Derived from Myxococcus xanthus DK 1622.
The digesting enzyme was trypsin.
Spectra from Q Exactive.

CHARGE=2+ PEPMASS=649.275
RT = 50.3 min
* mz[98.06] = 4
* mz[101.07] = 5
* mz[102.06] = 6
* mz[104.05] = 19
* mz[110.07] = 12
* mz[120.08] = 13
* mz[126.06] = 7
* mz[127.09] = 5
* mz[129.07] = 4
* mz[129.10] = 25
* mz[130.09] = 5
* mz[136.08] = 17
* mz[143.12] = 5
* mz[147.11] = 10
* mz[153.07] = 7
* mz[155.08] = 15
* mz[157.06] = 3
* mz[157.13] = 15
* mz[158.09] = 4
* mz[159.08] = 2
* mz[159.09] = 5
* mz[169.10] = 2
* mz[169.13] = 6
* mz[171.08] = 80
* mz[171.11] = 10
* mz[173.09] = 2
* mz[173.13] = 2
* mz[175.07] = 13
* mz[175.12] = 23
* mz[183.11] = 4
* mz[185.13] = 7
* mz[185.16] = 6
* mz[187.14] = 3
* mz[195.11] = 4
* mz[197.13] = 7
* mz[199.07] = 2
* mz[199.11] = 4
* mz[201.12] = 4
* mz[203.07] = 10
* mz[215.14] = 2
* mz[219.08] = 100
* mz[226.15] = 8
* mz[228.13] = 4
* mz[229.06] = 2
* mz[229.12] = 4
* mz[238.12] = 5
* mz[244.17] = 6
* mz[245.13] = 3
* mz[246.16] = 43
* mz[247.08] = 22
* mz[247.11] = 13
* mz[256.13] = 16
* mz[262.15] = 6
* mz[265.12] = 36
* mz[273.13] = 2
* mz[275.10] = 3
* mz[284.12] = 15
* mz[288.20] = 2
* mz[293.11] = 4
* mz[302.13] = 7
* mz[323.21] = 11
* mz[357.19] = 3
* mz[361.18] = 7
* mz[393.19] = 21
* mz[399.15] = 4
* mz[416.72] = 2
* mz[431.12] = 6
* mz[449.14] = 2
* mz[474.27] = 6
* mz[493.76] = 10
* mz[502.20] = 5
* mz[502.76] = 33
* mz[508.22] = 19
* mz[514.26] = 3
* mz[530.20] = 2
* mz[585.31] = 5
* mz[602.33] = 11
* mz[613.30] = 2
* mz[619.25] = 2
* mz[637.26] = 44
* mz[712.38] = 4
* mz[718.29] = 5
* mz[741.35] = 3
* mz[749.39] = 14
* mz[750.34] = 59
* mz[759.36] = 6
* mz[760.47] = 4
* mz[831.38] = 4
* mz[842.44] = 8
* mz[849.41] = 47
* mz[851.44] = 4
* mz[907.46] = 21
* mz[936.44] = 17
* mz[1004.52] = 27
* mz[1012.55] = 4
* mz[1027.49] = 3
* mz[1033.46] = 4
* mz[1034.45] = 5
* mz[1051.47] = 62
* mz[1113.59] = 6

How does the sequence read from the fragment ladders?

Precursor at m/z 649.275 and 2+, hence neutral mass 1296.535 Da.

y ions, from the C-terminus, starting at water plus a proton (19.018):
y1 175.12: +156.10 = R
y2 262.15: +87.03 = S
y3 393.19: +131.04 = M
y4 508.22: +115.03 = D
y5 637.26: +129.04 = E
y6 750.34: +113.08 = L/I
y7 849.41: +99.07 = V
y8 936.44: +87.03 = S
y9 1051.47: +115.03 = maybe D
Step from the final y ion to the whole peptide (MH+): 246.07 = maybe D + M; order not shown

b ladder (N-terminus first), start = proton (1.007):
b2 247.08: +246.07 = maybe D + M; order not shown
b4 449.14: +202.06 = maybe A + M, or D + S; order not shown

These singly charged ions give only part of the sequence: [246.07][115.03]SVLEDMSR. Leu and Ile weigh the same, so both are written L.

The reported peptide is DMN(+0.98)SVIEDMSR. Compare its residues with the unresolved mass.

The gap of 246.07 is DM, calculated 246.067.
The gap of 115.03 is N(+0.98), calculated 115.027.
Its calculated mass is 1296.533 Da, and the precursor gives 1296.535.

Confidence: 99%
Explained peaks:
  102.06 immonium E
  104.05 immonium M
  158.09 y1-NH3
  175.12 y1
  219.08 a2
  229.06 b2-H2O
  245.13 y2-NH3
  247.08 b2
  262.15 y2
  284.12 N(+0.98)SV-H2O internal
  302.13 N(+0.98)SV internal
  393.19 y3
  431.12 b4-H2O
  449.14 b4
  508.22 y4
  530.20 b5-H2O
  619.25 y5-H2O
  637.26 y5
  750.34 y6
  849.41 y7
  936.44 y8
  1033.46 y9-H2O
  1034.45 y9-NH3
  1051.47 y9